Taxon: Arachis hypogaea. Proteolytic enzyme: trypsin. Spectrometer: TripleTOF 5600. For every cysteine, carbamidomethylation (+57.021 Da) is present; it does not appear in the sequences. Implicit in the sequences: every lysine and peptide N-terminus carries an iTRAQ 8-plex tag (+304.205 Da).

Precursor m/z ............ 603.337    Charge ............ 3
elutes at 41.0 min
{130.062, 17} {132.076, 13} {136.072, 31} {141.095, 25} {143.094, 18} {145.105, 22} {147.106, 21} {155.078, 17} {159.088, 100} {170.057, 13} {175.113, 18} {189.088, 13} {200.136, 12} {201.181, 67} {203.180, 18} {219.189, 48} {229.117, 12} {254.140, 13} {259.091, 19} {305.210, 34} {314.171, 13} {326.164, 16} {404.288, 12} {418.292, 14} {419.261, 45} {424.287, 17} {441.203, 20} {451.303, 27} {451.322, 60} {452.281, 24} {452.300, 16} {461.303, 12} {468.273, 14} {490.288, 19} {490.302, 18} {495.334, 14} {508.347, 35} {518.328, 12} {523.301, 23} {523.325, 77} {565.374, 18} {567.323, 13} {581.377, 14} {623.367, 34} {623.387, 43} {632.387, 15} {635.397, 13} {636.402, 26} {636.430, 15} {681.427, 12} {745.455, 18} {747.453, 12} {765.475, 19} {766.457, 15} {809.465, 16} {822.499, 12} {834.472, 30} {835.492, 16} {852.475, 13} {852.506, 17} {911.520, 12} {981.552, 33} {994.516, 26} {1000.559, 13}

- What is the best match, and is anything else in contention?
  FALESFWDGK
Conf.: near certain, 99%

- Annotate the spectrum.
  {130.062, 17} [?] {132.076, 13} [?] {136.072, 31} [?] {141.095, 25} [?] {143.094, 18} [?] {145.105, 22} [?] {147.106, 21} [?] {155.078, 17} [?] {159.088, 100} [?] {170.057, 13} [?] {175.113, 18} [?] {189.088, 13} [?] {200.136, 12} [?] {201.181, 67} [?] {203.180, 18} [?] {219.189, 48} [?] {229.117, 12} [?] {254.140, 13} [?] {259.091, 19} [?] {305.210, 34} [whole tag] {314.171, 13} [int(ALE)] {326.164, 16} [?] {404.288, 12} [?] {418.292, 14} [?] {419.261, 45} [?] {424.287, 17} [a1] {441.203, 20} [?] {451.303, 27} [?] {451.322, 60} [y1] {452.281, 24} [b1] {452.300, 16} [?] {461.303, 12} [?] {468.273, 14} [?] {490.288, 19} [?] {490.302, 18} [?] {495.334, 14} [?] {508.347, 35} [y2] {518.328, 12} [?] {523.301, 23} [?] {523.325, 77} [b2] {565.374, 18} [?] {567.323, 13} [?] {581.377, 14} [?] {623.367, 34} [y3] {623.387, 43} [?] {632.387, 15} [?] {635.397, 13} [?] {636.402, 26} [b3] {636.430, 15} [?] {681.427, 12} [?] {745.455, 18} [?] {747.453, 12} [?] {765.475, 19} [?] {766.457, 15} [?] {809.465, 16} [?] {822.499, 12} [?] {834.472, 30} [b5-H2O] {835.492, 16} [?] {852.475, 13} [b5] {852.506, 17} [?] {911.520, 12} [?] {981.552, 33} [?] {994.516, 26} [?] {1000.559, 13} [?]

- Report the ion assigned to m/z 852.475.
  The signal at m/z 852.475 is annotated b5: the first 5 residues (FALES), charge 1+.